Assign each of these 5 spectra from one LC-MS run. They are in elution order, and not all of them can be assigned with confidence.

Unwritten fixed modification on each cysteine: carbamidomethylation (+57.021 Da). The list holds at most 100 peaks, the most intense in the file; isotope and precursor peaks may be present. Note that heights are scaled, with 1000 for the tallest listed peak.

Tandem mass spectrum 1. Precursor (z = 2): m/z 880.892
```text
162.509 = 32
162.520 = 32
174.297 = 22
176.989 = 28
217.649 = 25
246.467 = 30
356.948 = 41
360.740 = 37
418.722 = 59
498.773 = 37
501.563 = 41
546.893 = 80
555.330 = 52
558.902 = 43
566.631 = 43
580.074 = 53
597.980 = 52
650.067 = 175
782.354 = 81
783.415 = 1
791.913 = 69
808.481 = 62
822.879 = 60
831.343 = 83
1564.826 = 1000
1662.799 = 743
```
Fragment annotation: no assignments
Leading candidate: unknown
Neutral mass: 1759.769 Da

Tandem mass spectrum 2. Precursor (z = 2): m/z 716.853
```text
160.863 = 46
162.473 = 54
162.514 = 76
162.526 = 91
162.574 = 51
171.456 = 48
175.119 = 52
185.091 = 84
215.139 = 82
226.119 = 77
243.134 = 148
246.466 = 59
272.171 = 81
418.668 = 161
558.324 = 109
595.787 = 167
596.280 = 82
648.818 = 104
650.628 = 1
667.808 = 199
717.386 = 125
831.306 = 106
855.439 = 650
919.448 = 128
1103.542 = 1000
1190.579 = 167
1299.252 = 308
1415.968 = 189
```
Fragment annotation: y5 558.32; y8 +MET 919.45; y10 +PS 1103.54; y11 +S 1190.58; y11^2 595.79; b2 +IE 243.13; a2 215.14; SP internal 185.09
Leading candidate: IESPSMETPSVQK
Match probability: 90%
Modified residues: none
Protein: Uncharacterized protein KIAA1211 homolog (cracd, A0A6P6RML9)
Neutral mass: 1431.691 Da

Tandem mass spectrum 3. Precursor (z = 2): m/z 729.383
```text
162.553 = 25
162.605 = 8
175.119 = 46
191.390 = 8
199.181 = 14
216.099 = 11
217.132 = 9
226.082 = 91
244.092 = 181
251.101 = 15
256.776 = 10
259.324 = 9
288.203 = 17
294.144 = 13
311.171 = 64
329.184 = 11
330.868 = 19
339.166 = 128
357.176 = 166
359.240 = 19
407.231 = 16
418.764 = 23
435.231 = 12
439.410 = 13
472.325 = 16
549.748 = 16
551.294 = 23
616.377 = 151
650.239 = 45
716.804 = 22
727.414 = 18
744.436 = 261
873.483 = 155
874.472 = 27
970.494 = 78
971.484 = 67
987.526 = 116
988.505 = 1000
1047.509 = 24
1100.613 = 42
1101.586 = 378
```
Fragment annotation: y1 +R 175.12; y2 +L 288.20; y3 +A 359.24; y8 988.51; y9 +I 1101.59; y9^2 551.29; b8 970.49; y8-NH3 971.48
Leading candidate: AERIEELEEALR
Match probability: 65%
Also possible: another sequence or form (35%)
Neutral mass: 1456.751 Da

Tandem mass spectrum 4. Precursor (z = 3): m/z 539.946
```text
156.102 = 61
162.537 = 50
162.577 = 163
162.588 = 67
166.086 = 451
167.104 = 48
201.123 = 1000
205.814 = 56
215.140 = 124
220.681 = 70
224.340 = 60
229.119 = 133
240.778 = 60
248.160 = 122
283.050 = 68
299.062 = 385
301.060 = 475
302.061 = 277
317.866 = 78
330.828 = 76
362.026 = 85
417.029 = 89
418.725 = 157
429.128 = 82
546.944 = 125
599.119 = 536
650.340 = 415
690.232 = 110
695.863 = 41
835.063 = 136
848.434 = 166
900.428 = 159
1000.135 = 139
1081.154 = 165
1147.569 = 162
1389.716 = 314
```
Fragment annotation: no assignments
Leading candidate: unknown
Neutral mass: 1616.816 Da

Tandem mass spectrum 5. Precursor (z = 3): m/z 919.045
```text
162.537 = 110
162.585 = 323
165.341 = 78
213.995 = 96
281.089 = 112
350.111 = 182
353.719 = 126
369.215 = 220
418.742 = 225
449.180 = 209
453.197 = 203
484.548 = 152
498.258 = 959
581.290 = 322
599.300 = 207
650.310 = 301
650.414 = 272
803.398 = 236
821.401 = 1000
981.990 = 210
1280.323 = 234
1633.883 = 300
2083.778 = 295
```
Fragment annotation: no assignments
Leading candidate: no peptide assigned
Neutral mass: 2754.113 Da

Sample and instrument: The biological source of the sample is Carassius carassius. The study asks how protein phosphorylation in the brain and liver of the anoxia-tolerant crucian carp changes during anoxia and reoxygenation. Fish were kept 5 days in normoxia, 5 days in anoxia, or 5 days in anoxia followed by 1 day of reoxygenation, and phosphopeptides were quantified label-free. This deposit holds only brain runs. Sample conditions: material: brain; extract: phosphopeptides (TiO2 enrichment). Proteins were subjected to digestion with trypsin. The peptides were measured on Q Exactive.